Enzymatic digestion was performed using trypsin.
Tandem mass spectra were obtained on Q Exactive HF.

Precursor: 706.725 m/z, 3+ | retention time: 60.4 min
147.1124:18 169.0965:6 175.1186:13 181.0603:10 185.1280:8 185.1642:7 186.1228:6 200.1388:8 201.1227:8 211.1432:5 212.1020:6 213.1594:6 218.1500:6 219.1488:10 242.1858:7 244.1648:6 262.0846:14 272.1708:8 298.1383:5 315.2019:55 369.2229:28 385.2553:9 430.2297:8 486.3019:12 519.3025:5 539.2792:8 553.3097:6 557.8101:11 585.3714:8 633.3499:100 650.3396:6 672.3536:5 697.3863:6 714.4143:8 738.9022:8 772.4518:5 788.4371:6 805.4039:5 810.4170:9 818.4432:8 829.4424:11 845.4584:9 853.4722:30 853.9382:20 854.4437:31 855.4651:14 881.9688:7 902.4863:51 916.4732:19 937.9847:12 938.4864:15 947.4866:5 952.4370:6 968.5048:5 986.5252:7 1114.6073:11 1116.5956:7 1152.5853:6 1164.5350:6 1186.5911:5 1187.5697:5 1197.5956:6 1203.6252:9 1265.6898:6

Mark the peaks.
- y1, 147.1124
- y2, 218.1500
- y3, 315.2019
- y4, 430.2297
- y8, 853.4722
- y9, 968.5048
- b9++, 519.3025
- b11, 1265.6898
- b11++, 633.3499
- b13++, 738.9022
- b14++, 788.4371
- b16++, 902.4863
- b18++, 986.5252
- y2-H2O, 200.1388
- y2-NH3, 201.1227
- b7-NH3, 810.4170
- int(PA), 169.0965
- int(VI-CO), 185.1642
- int(LP), 211.1432
- int(PN), 212.1020
- int(VI), 213.1594
- int(PNVID), 539.2792

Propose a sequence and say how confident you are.
RREQSGLPLIDPNVIDPAK
Reliability: almost certain